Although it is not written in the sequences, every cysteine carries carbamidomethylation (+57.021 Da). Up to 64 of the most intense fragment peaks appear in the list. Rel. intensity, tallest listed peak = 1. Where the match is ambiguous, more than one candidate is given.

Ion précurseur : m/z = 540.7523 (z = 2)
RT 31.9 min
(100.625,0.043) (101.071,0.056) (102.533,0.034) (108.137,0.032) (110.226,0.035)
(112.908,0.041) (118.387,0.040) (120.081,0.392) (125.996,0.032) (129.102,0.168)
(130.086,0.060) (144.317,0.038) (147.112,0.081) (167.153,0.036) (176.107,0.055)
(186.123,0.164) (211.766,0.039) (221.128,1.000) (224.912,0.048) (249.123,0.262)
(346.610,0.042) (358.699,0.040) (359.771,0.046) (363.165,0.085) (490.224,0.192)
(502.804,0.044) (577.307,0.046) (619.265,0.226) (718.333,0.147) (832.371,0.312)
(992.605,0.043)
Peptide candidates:
  TFNVEGGNDK 0.99
Monoisotopic mass: 1079.4884 Da; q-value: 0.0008; Protein match: Bm6104 (Bm6104, A0A4E9EU45); Residues: 366-375; Organism: Brugia malayi; Observed mass: 1079.490 Da
Fragment annotation:
| m/z | ion |
|---|---|
| 120.081 | imm F |
| 129.102 | y_1-H2O |
| 130.086 | y_1-NH3 |
| 147.112 | y_1 |
| 221.128 | a_2 |
| 249.123 | b_2 |
| 363.165 | b_3 |
| 490.224 | y_5 |
| 619.265 | y_6 |
| 718.333 | y_7 |
| 832.371 | y_8 |

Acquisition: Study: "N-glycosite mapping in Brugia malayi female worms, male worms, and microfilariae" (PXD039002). This one is from Brugia malayi. Sample details: material: whole worms; time: adult female; treatment: PNGase F deglycosylation in 18O water; extract: total tryptic peptides (no enrichment). Protease for the digest: trypsin. Acquisition details: instrument Q Exactive, fragmentation HCD.